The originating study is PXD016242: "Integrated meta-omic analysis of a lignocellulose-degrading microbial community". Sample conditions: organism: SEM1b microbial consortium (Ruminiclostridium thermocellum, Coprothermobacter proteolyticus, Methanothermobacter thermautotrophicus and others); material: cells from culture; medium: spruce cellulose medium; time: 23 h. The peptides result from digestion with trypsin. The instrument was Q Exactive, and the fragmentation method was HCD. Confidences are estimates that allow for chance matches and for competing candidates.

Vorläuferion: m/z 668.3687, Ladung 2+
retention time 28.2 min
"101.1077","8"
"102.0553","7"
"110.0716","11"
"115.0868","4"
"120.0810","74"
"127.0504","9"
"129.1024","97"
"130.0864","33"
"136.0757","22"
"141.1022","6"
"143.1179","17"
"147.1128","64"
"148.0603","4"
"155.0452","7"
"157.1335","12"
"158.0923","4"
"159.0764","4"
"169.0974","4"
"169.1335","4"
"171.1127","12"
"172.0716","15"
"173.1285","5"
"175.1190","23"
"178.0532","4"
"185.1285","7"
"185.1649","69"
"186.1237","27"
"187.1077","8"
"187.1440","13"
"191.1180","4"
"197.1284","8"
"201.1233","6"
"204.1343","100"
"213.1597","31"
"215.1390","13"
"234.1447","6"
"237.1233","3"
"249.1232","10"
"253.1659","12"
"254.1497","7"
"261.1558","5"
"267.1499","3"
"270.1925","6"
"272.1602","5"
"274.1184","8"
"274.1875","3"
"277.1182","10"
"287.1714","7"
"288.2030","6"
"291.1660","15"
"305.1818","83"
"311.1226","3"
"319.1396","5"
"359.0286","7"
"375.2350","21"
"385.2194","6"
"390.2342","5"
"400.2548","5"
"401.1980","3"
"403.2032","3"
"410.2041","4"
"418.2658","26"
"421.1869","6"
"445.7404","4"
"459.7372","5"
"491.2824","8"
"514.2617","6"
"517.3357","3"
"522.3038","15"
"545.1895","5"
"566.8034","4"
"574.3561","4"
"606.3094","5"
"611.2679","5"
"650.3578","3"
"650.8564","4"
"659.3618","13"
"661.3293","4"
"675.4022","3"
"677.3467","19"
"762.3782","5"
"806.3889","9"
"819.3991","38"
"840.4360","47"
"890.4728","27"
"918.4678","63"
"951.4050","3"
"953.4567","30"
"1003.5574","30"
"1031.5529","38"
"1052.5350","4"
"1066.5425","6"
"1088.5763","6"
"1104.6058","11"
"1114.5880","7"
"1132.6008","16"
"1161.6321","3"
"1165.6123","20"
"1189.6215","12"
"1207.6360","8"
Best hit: IRN(+0.98)EFTGVLTGK
Confidence in the match: secure, 99%
Mods: deamidation on N3
Formula: C59H98N16O19
Share of listed intensity explained: 69%
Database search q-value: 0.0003
Taxon: Acetivibrio thermocellus
Peak assignments:
- imm(K), 101.1077
- imm(E), 102.0553
- imm(F), 120.0810
- y1-H2O, 129.1024
- y1-NH3, 130.0864
- y1, 147.1128
- internal TG, 159.0764
- internal VL-CO, 185.1649
- y2-H2O, 186.1237
- y2-NH3, 187.1077
- internal LT-CO, 187.1440
- internal LT-H2O, 197.1284
- y2, 204.1343
- internal VL, 213.1597
- internal LT, 215.1390
- internal FT, 249.1232
- b2-NH3, 253.1659
- internal LTG-H2O, 254.1497
- b2, 270.1925
- internal LTG, 272.1602
- internal EF, 277.1182
- y3-H2O, 287.1714
- y3, 305.1818
- b3, 385.2194
- y4-H2O, 400.2548
- b7-H2O²⁺, 401.1980
- b7²⁺, 410.2041
- y4, 418.2658
- b8²⁺, 459.7372
- b4, 514.2617
- y5, 517.3357
- b10²⁺, 566.8034
- y6, 574.3561
- p-H2O²⁺, 659.3618
- b5, 661.3293
- y7, 675.4022
- b6, 762.3782
- b7, 819.3991
- a8, 890.4728
- b8, 918.4678
- a9, 1003.5574
- b9, 1031.5529
- y10, 1066.5425
- a10, 1104.6058
- b10-H2O, 1114.5880
- b10, 1132.6008
- a11, 1161.6321
- b11, 1189.6215